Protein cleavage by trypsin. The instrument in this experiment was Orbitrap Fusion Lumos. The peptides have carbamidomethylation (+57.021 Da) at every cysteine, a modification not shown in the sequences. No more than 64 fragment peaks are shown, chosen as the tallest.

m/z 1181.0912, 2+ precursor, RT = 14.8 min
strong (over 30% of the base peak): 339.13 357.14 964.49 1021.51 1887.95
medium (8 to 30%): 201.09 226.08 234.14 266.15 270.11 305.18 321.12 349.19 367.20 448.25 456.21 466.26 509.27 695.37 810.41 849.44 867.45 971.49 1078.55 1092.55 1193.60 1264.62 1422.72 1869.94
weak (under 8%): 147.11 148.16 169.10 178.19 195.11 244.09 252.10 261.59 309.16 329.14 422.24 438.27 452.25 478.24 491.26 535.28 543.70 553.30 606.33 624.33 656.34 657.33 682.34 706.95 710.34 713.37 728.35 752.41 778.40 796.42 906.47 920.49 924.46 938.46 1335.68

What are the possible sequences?
[Acetyl]-ASSSVPPATVSAATAGPGPGFGFASK
Conf.: 99%

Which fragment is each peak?
y1+ at 147.11, internal PA at 169.10, internal PP at 195.11, b2+ at 201.09, y2+ at 234.14, internal PPA at 266.15, b3-H2O+ at 270.11, y3+ at 305.18, internal GPGP at 309.16, b4-H2O+ at 357.14, internal PPAT at 367.20, y4+ at 452.25, b5-H2O+ at 456.21, internal PPATV at 466.26, y5-H2O+ at 491.26, y5+ at 509.27, y6+ at 656.34, y7+ at 713.37, y8+ at 810.41, y9+ at 867.45, y10+ at 964.49, y11+ at 1021.51, y12+ at 1092.55, y13+ at 1193.60, y14+ at 1264.62, y15+ at 1335.68, y16+ at 1422.72, y21-H2O+ at 1869.94, y21+ at 1887.95